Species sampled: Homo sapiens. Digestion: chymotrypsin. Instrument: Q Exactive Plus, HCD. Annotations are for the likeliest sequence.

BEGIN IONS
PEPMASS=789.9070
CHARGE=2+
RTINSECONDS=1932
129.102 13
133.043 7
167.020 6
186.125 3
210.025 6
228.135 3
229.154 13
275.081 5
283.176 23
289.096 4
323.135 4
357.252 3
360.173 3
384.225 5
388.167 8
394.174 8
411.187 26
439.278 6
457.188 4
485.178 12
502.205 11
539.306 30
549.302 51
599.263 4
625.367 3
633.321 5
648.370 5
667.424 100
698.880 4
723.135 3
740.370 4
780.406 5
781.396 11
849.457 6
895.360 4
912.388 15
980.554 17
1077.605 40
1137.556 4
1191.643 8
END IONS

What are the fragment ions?
ion	m/z
y2	229.154
y3	357.252
y6	667.424
y9	980.554
y10	1077.605
y10²⁺	539.306
y11	1191.643
y14²⁺	740.370
b3	228.135
b4	388.167
b5	502.205
b6	599.263
b9	912.388
b5-NH3	485.178
b9-NH3	895.360
a2	129.102
a4	360.173
p-NH3²⁺	781.396
internal-C[+57.0215]N	275.081
internal-GAC[+57.0215]	289.096
internal-PPTD	411.187
internal-PGRK	439.278
C(cam) immonium	133.043

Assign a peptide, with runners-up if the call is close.
VGAC[+57.0215]NPPTDPGRKPL
P(correct): 99%

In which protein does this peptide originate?
Cytoplasmic dynein 1 heavy chain 1 (DYNC1H1, Q14204), residues 2709 to 2723.

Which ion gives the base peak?
m/z 667.424 corresponds to y6, i.e. the last 6 residues (PGRKPL), charge 1+.